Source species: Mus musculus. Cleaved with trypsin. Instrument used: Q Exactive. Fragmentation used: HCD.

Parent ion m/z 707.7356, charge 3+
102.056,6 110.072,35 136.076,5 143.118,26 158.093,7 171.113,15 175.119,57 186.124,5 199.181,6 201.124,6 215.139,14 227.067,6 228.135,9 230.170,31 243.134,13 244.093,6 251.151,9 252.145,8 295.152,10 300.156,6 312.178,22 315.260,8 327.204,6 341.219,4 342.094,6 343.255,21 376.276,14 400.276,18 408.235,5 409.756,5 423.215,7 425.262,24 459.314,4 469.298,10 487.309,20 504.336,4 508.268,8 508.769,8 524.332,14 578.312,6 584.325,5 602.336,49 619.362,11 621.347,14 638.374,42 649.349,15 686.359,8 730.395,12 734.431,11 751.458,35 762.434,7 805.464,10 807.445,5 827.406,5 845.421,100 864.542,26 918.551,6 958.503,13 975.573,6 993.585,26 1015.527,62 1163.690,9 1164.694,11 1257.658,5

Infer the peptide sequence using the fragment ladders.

Precursor record: m/z 707.7356 | charge 3+ | neutral mass 2120.185 Da.

y series, reading in from the C-terminus, initial value water plus a proton (19.018):
y1 175.119: +156.101 = R
y2 312.178: +137.059 = H
y3 425.262: +113.084 = L/I
y4 524.332: +99.070 = V
y5 638.374: +114.042 = N
y6 751.458: +113.084 = L/I
y7 864.542: +113.084 = L/I
y8 993.585: +129.043 = E
y10 1163.690: +170.105 = a gap that fits A + V, or G + L/I (order open)
Spacing between the final y ion and MH+: 957.50 = unidentified residues

b series, read from the N-terminus, starting from a proton (1.007):
b1 343.255: +342.248 = L/I with the terminal +229.16
b2 400.276: +57.021 = G
b3 487.309: +87.033 = S
b4 602.336: +115.027 = D
b5 730.395: +128.059 = Q
b6 845.421: +115.026 = D
b7 958.503: +113.082 = L/I
b8 1015.527: +57.024 = G
b10 1257.658: +242.131 = a gap that fits E + L/I (order open)

The complement of y 993.585 lies 113.09 from b 1015.527: L/I

With a calculated mass of 2120.179 Da, (+229.16)-IGSDQDLGIELLNVLHR is the matched peptide. The masses do not tell L from I, so that choice is not read from the ladders.

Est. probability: 0.99
Annotated peaks: 102.06 -> imm(E); 110.07 -> imm(H); 143.12 -> int(LG-CO); 158.09 -> y1-NH3; 171.11 -> int(LG); 175.12 -> y1; 215.14 -> int(IE-CO); 228.14 -> int(LN); 230.17 -> tag ion; 243.13 -> int(IE); 244.09 -> int(DQ); 251.15 -> int(LH); 295.15 -> y2-NH3; 300.16 -> int(GIE); 312.18 -> y2; 315.26 -> a1; 327.20 -> int(LNV); 341.22 -> int(LLN); 343.26 -> b1; 400.28 -> b2; 408.24 -> y3-NH3; 425.26 -> y3; 459.31 -> a3; 469.30 -> b3-H2O; 487.31 -> b3; 524.33 -> y4; 584.33 -> b4-H2O; 602.34 -> b4; 621.35 -> y5-NH3; 638.37 -> y5; 730.40 -> b5; 734.43 -> y6-NH3; 751.46 -> y6; 827.41 -> b6-H2O; 845.42 -> b6; 864.54 -> y7; 958.50 -> b7; 975.57 -> y8-H2O; 993.59 -> y8; 1015.53 -> b8; 1163.69 -> y10; 1164.69 -> y10 M+1; 1257.66 -> b10